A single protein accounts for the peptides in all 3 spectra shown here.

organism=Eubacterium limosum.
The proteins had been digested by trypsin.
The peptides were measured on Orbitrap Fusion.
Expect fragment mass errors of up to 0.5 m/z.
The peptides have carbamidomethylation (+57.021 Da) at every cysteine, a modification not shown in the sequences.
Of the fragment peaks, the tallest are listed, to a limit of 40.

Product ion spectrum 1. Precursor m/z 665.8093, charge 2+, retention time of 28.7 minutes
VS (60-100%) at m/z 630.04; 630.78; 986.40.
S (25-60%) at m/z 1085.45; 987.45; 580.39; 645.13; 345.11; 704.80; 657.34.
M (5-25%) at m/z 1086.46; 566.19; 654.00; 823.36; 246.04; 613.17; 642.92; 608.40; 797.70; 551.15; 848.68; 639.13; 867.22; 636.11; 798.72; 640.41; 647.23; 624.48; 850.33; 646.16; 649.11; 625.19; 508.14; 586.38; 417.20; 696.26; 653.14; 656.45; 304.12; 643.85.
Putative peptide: NMVYNEYLER
Certainty: 99%
Other contenders: none close
Ions assigned: 246.04 b2, 304.12 y2, 345.11 b3, 417.20 y3, 508.14 b4, 580.39 y4, 823.36 y6, 986.40 y7, 987.45 y7 isotope, 1085.45 y8, 1086.46 y8 isotope

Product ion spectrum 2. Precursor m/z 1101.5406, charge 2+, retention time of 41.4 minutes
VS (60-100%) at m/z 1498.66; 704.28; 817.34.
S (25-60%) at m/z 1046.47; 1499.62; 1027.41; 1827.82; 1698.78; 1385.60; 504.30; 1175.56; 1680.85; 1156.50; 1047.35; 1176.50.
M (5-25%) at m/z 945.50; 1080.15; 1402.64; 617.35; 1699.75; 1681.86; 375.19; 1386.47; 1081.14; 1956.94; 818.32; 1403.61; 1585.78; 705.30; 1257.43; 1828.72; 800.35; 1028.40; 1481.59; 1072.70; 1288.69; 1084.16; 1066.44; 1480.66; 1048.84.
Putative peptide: DIVEDVENLETQISLEEAR
Certainty: 99%
Other contenders: none close
Ions assigned: 375.19 y3, 504.30 y4, 617.35 y5, 704.28 y6, 705.30 y6 isotope, 800.35 b7, 817.34 y7, 818.32 y7 isotope, 945.50 y8, 1027.41 b9, 1028.40 b9 isotope, 1046.47 y9, 1047.35 y9 isotope, 1156.50 b10, 1175.56 y10, 1176.50 y10 isotope, 1257.43 b11, 1288.69 y11, 1385.60 b12, 1386.47 b12 isotope, 1402.64 y12, 1403.61 y12 isotope, 1480.66 b13-H2O, 1481.59 b13-NH3, 1498.66 b13, 1499.62 b13 isotope, 1585.78 b14, 1680.85 b15-H2O, 1681.86 b15-H2O isotope, 1698.78 b15, 1699.75 b15 isotope, 1827.82 b16, 1828.72 b16 isotope, 1956.94 b17

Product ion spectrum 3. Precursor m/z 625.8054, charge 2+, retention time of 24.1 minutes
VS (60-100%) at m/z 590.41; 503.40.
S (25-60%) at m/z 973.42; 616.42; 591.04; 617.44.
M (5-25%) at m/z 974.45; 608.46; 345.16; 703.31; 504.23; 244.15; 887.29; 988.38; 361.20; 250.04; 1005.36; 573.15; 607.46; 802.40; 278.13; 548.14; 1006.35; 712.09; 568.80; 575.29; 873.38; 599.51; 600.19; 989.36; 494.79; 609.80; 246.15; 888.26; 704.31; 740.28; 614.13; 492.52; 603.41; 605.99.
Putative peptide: NYGNVQDVDVK
Certainty: 99%
Other contenders: none close
Ions assigned: 246.15 y2, 250.04 a2, 278.13 b2, 361.20 y3, 548.14 b5, 568.80 y10++, 575.29 y5, 616.42 p-H2O++, 703.31 y6, 704.31 y6 isotope, 802.40 y7, 873.38 b8-NH3, 973.42 y9, 974.45 y9 isotope, 988.38 b9-NH3, 989.36 b9-NH3 isotope, 1005.36 b9, 1006.35 b9 isotope

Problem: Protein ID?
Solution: Transcription termination/antitermination protein NusA (nusA, A0AAC9QXR9).

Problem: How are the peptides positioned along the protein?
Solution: NYGNVQDVDVK (38-48), DIVEDVENLETQISLEEAR (63-81), NMVYNEYLER (124-133).

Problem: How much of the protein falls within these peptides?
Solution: They cover 40 of 411 residues (10%).